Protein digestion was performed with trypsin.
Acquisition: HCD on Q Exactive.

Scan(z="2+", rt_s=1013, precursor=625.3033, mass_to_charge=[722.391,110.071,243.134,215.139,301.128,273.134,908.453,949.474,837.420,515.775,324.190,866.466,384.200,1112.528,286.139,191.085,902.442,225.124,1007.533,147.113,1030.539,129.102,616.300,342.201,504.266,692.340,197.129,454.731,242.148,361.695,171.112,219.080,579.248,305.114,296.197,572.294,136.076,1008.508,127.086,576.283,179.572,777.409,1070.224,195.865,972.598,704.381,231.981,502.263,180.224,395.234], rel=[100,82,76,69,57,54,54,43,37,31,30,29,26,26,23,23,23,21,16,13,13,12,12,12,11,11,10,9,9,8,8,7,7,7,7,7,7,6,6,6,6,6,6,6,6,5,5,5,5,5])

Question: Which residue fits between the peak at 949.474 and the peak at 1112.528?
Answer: A difference of 163.054 is observed; it matches tyrosine (Y), residue mass 163.063.

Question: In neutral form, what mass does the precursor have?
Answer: 1248.592 Da, from (m/z − 1.00728) × 2.

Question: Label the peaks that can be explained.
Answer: 147.113: y_1, 579.248: y_5, 692.340: y_6, 949.474: y_9, 1112.528: y_10, 301.128: b_2, 129.102: y_1-H2O, 384.200: b_7-H2O²⁺, 273.134: a_2, 616.300: parent-H2O²⁺, 110.071: imm. H, 136.076: imm. Y

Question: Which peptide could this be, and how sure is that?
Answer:
1) HYSAVLNC[Carbamidomethyl]SAK | near certain, 99%

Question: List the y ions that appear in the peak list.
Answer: y1, y5, y6, y9 and y10.

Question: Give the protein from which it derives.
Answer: Ferritin (PSYICH_LOCUS2826, A0A9P0CJ53), residues 35 to 45.

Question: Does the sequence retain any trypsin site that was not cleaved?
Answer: Count: 0.